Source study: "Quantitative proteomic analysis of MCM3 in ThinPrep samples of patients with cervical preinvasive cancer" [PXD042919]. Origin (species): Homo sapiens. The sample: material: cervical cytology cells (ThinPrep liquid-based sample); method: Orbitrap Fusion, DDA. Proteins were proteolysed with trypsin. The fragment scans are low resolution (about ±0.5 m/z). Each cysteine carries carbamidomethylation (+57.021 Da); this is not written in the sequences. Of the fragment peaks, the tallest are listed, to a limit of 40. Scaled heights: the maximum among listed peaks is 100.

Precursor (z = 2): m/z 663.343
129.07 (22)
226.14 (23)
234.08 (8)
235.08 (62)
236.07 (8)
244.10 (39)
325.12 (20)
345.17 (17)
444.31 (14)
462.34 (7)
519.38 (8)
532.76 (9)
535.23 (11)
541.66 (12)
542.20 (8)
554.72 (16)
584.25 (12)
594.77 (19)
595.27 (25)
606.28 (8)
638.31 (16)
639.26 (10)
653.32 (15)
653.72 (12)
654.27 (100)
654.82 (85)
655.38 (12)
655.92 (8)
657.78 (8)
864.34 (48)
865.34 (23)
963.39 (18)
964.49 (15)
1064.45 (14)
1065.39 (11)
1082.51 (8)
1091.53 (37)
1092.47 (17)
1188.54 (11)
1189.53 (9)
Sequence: HPKVPEPCHPK [0.99]
Calculated monoisotopic mass: 1324.6710 Da | Measured neutral mass: 1324.671 Da | Stretches of unproven order: P5-E6, P7-H9, P10-K11
Matched peaks: 129.07 [y(1)-H2O], 226.14 [y(2)-H2O], 235.08 [b(2)], 244.10 [y(2)], 345.17 [b(3)-H2O], 444.31 [b(4)-H2O], 462.34 [b(4)], 542.20 [b(5)-NH3], 595.27 [y(10)++], 638.31 [y(5)], 654.27 [parent-H2O++], 864.34 [y(7)], 865.34 [y(7) isotope], 963.39 [y(8)], 1064.45 [b(9)-H2O], 1065.39 [b(9)-H2O isotope], 1082.51 [b(9)], 1091.53 [y(9)], 1092.47 [y(9) isotope], 1188.54 [y(10)], 1189.53 [y(10) isotope]